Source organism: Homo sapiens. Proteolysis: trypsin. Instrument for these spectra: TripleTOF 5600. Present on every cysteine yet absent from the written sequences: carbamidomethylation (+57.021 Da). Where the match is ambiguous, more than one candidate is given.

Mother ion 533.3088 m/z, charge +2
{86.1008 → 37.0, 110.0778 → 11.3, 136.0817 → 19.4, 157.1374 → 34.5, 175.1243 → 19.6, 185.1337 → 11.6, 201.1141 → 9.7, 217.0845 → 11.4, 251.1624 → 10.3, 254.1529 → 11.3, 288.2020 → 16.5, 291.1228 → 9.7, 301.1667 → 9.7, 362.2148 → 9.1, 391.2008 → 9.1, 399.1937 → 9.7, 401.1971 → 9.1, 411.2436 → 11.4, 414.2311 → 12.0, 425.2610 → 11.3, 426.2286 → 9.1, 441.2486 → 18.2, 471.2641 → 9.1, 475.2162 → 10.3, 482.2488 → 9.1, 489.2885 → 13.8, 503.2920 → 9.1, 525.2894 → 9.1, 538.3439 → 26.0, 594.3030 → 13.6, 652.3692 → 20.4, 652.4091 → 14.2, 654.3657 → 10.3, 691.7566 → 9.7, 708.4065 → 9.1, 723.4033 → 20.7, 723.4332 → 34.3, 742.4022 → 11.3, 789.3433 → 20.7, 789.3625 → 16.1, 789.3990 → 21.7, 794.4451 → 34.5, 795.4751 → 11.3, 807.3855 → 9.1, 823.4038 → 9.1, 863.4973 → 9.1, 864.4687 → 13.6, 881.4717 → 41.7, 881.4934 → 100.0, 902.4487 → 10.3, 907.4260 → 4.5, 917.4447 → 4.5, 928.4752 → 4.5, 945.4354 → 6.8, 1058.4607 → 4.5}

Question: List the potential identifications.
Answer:
* AISAANLHLR, firm, 99%

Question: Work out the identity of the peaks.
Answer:
254.1529  b3-H2O
288.2020  y2
362.2148  y6++
414.2311  b5
425.2610  y3
441.2486  y8++
538.3439  y4
864.4687  y8-NH3
881.4934  y8

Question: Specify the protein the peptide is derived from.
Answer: Pre-mRNA-processing-splicing factor 8 (PRPF8, Q6P2Q9), residues 2077 to 2086.

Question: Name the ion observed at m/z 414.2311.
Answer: Assignment for m/z 414.2311: b5, i.e. the first 5 residues (AISAA), charge 1+.

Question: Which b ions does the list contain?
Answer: b5.

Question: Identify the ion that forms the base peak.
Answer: m/z 881.4934: y8, the last 8 residues (SAANLHLR), charge 1+.